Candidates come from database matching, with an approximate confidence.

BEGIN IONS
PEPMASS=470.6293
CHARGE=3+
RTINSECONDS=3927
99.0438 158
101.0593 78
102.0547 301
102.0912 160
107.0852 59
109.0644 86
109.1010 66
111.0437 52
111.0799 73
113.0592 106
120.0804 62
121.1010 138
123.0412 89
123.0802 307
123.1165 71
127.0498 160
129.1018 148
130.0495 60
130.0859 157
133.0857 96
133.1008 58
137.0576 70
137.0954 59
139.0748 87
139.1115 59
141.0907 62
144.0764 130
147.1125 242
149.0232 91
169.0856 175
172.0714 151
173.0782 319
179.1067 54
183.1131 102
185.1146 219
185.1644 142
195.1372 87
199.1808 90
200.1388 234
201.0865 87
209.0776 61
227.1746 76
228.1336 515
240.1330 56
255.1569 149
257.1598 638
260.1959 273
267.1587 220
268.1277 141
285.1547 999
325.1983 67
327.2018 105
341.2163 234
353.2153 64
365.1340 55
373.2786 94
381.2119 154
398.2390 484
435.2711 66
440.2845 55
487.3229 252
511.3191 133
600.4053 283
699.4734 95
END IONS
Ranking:
* (cam)-NLLLAEVINIIK - very likely, 85%
Mods: carbamidomethylation on the N-terminus
Molecular formula: C65H116N16O18
Calculated monoisotopic mass: 1408.8654 Da
Cleavages seen: 10 of 11
Identified fragments: immonium E at 102.05, y1-H2O at 129.10, y1-NH3 at 130.09, a1 at 144.08, y1 at 147.11, b1 at 172.07, internal LL-CO at 199.18, internal IN-CO at 200.14, internal AE at 201.09, internal LL at 227.17, internal IN at 228.13, a2 at 257.16, y2 at 260.20, b2-NH3 at 268.13, b2 at 285.15, internal VIN at 327.20, internal INI at 341.22, y3 at 373.28, b3-NH3 at 381.21, b3 at 398.24, internal VINI at 440.28, y4 at 487.32, b4 at 511.32, y5 at 600.41, y6 at 699.47

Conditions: Protein cleavage by trypsin. Fragmentation by HCD.